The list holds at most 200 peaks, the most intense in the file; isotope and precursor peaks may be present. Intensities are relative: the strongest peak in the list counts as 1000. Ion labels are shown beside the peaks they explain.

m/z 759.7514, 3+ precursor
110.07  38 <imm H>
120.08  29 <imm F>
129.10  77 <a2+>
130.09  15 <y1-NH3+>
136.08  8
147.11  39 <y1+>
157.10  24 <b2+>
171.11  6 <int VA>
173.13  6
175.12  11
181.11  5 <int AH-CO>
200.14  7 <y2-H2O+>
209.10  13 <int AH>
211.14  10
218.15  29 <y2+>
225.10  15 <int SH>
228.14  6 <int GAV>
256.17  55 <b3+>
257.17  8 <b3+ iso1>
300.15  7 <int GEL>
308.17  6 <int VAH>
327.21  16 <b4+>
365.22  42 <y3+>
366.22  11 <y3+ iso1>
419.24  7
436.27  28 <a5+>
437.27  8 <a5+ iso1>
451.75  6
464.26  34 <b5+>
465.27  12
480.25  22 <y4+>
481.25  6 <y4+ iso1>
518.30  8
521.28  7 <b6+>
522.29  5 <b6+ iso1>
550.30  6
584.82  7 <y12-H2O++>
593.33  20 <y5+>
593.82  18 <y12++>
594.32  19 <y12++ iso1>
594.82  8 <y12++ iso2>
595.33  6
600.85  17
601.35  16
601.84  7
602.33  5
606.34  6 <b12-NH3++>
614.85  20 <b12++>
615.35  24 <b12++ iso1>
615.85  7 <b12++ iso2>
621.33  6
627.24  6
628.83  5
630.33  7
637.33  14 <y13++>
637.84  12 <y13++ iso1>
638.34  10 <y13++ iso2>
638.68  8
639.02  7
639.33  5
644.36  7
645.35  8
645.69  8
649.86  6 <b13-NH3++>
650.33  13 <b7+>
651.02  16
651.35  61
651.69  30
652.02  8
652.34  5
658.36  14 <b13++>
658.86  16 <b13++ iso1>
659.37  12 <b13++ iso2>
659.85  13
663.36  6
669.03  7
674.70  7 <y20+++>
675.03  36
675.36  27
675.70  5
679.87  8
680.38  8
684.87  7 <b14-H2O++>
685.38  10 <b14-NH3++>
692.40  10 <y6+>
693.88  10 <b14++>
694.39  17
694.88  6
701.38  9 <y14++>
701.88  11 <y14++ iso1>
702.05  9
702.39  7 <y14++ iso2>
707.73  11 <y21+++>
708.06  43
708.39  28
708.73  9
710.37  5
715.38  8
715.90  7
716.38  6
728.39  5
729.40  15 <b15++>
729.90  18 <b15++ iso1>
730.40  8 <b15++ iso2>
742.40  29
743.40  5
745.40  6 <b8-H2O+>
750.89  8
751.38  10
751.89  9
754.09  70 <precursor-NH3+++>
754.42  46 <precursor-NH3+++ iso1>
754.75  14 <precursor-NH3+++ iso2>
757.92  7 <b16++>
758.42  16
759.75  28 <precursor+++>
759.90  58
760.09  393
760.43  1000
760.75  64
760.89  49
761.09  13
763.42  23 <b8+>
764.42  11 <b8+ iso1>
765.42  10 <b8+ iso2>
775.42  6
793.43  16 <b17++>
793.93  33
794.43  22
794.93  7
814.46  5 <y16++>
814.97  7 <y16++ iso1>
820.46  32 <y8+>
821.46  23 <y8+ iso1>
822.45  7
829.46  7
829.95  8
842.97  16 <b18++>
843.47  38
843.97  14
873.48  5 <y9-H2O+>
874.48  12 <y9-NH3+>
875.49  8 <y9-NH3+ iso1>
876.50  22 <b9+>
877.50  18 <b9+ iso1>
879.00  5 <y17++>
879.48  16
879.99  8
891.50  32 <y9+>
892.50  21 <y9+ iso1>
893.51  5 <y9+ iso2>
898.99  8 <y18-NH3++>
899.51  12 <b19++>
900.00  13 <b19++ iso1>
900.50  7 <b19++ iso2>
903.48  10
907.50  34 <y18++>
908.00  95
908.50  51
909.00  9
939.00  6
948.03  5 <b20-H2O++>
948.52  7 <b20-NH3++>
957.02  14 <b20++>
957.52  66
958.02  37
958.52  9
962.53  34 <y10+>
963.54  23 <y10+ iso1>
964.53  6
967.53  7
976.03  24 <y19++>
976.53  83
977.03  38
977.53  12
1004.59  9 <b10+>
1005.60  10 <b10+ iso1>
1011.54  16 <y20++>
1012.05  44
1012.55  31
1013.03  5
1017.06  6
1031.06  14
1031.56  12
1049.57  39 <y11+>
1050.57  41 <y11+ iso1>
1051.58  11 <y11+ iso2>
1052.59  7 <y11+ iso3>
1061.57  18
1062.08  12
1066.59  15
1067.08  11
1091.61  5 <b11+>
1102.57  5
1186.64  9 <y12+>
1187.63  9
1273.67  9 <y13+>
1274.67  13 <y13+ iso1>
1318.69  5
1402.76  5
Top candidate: GVVAHGELLKSHSAAGAVIDFAK (prob. 0.99)
Precursor mass error: +2.0 ppm
Share of listed intensity explained: 36%
Backbone bonds with an ion: 21 of 22
Protein: Universal stress protein family (DVU_2100, Q72A97)

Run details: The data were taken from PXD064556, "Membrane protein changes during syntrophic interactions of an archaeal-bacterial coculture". The study covers Nitratidesulfovibrio vulgaris str. Hildenborough and Methanococcus maripaludis S2. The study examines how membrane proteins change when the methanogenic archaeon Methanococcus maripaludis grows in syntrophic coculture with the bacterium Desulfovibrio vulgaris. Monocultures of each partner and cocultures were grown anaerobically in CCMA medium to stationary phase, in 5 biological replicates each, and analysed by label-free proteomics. Sample conditions: material: whole cells; medium: CCMA medium, anaerobic, 37 °C; time: stationary phase. For digestion, trypsin was used. Acquisition: HCD on Orbitrap Exploris 480.